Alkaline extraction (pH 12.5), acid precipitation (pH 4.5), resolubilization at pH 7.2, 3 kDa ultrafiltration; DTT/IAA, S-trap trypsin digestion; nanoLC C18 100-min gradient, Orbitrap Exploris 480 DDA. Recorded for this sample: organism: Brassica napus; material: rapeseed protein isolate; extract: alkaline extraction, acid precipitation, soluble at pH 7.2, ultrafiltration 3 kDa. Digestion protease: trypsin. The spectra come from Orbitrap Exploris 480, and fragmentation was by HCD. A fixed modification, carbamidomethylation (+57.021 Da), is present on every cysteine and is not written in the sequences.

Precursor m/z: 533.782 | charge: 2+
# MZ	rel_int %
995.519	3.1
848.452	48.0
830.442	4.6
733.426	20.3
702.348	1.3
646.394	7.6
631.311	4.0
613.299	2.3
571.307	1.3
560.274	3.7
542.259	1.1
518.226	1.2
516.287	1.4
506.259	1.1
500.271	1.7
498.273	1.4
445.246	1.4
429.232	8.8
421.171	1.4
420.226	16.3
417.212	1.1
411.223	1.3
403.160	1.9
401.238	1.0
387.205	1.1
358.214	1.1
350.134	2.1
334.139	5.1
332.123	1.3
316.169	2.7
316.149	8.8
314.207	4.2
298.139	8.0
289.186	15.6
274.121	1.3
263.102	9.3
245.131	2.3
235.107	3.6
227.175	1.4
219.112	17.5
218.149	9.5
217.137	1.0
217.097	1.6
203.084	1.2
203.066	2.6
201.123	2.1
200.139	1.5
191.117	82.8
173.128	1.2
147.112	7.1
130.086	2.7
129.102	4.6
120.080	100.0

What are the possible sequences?
AFDSLLMAAK
Posterior probability: 0.99

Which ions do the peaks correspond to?
120.080 (Imm-F); 129.102 (y1-H2O); 130.086 (y1-NH3); 147.112 (y1); 191.117 (a2); 200.139 (y2-H2O); 201.123 (y2-NH3); 203.066 (internal DS); 203.084 (internal MA); 217.137 (internal LM-CO); 218.149 (y2); 219.112 (b2); 227.175 (internal LL); 235.107 (internal FD-CO); 245.131 (internal LM); 263.102 (internal FD); 274.121 (internal MAA); 289.186 (y3); 298.139 (internal DSL-H2O); 314.207 (internal SLL); 316.149 (internal DSL); 316.169 (internal LMA); 332.123 (internal FDS-H2O); 334.139 (b3); 350.134 (internal FDS); 358.214 (y7-H2O++); 387.205 (internal LMAA); 403.160 (b4-H2O); 420.226 (y4); 421.171 (b4); 429.232 (internal DSLL); 445.246 (internal SLLM); 516.287 (y5-NH3); 646.394 (y6); 733.426 (y7); 830.442 (y8-H2O); 848.452 (y8); 995.519 (y9)

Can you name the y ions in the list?
y1, y2, y3, y4, y6, y7, y8 and y9.

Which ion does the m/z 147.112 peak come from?
The ion y1 gives the peak at m/z 147.112; it corresponds to the last residue (K), charge 1+.

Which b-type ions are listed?
b2, b3 and b4.